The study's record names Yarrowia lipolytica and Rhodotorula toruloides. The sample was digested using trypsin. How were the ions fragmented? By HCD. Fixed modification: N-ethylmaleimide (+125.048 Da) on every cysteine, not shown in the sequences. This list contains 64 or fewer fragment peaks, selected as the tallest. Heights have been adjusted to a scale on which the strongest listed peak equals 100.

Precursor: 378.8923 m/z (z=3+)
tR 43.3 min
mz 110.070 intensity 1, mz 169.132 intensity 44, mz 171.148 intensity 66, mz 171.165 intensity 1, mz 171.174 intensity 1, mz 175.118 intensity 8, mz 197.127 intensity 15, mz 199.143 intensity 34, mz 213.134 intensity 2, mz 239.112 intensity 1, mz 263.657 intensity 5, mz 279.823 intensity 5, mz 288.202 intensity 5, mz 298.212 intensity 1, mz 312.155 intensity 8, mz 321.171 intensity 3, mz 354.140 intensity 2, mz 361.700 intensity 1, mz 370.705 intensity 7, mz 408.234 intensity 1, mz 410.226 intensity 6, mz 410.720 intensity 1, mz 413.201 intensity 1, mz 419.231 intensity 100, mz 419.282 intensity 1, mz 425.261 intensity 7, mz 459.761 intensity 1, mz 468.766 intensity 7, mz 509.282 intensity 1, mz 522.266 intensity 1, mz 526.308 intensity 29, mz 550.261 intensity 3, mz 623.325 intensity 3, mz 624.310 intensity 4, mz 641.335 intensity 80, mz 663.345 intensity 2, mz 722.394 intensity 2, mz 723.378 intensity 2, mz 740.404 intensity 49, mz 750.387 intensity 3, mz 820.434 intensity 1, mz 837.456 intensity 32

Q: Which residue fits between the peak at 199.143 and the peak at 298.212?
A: The residue mass of valine (V) is 99.068, which matches the gap of 99.069.

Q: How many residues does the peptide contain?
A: 10 amino acid residues.

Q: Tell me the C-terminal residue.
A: Arginine, written R.

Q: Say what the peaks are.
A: 110.070 -> Imm-H, 169.132 -> internal-VP-CO, 171.148 -> a2, 175.118 -> y1, 197.127 -> internal-VP, 199.143 -> b2, 213.134 -> y3²⁺, 239.112 -> internal-TH, 263.657 -> y4²⁺, 279.823 -> y7³⁺, 288.202 -> y2, 298.212 -> b3, 312.155 -> internal-PVD, 321.171 -> y5²⁺, 354.140 -> internal-DTH, 361.700 -> y6-H2O²⁺, 370.705 -> y6²⁺, 408.234 -> y3-NH3, 410.226 -> y7-H2O²⁺, 410.720 -> y7-NH3²⁺, 413.201 -> internal-PVDT, 419.231 -> y7²⁺, 425.261 -> y3, 459.761 -> y8-H2O²⁺, 468.766 -> y8²⁺, 509.282 -> y4-NH3, 526.308 -> y4, 550.261 -> internal-PVDTH, 623.325 -> y5-H2O, 624.310 -> y5-NH3, 641.335 -> y5, 663.345 -> internal-PVDTHI, 722.394 -> y6-H2O, 723.378 -> y6-NH3, 740.404 -> y6, 820.434 -> y7-NH3, 837.456 -> y7

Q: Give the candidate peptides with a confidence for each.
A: VVVPVDTHIR [99%]